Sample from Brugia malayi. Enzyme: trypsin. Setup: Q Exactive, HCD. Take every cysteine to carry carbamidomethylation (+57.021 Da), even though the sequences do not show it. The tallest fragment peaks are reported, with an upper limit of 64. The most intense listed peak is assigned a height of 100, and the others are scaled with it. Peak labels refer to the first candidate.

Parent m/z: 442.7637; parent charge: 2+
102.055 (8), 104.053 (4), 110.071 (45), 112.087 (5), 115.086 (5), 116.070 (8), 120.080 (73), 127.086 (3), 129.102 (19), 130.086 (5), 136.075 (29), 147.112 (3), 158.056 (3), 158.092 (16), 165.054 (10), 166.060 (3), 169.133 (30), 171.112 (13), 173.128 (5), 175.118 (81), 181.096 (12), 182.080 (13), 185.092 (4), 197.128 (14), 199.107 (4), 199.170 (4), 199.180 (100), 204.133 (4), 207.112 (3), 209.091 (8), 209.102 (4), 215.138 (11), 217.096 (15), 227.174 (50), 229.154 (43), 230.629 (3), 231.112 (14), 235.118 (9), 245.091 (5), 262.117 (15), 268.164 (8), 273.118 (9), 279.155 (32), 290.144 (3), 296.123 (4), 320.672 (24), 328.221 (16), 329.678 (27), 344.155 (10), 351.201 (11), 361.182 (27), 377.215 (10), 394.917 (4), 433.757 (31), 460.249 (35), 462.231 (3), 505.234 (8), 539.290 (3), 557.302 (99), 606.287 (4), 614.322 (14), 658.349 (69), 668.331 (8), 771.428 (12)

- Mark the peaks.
    175.118 y1 +R
  290.144 y2 +D
  361.182 y3 +A
  460.249 y4 +V
  230.629 y4++
  557.302 y5 +P
  279.155 y5++
  658.349 y6 +T
  329.678 y6++
  771.428 y7 +L
  227.174 b2 +IL
  328.221 b3 +T
  158.092 y1-NH3
  273.118 y2-NH3
  344.155 y3-NH3
  539.290 y5-H2O
  320.672 y6-H2O++
  377.215 y7-H2O++
  199.180 a2
  433.757 precursor-H2O++
  169.133 PV-CO internal
  171.112 VA internal
  181.096 TP-H2O internal
  197.128 PV internal
  199.107 TP internal
  215.138 LT internal
  268.164 PVA internal
  112.087 immonium R-NH3

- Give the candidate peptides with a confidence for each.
  #1 ILTPVADR [0.99]

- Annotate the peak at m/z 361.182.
  For m/z 361.182, the assignment is y3: the last 3 residues (ADR), charge 1+.

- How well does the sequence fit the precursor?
  theoretical_mz=442.7636; error=+0.1 ppm.

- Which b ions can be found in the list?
  b2 and b3.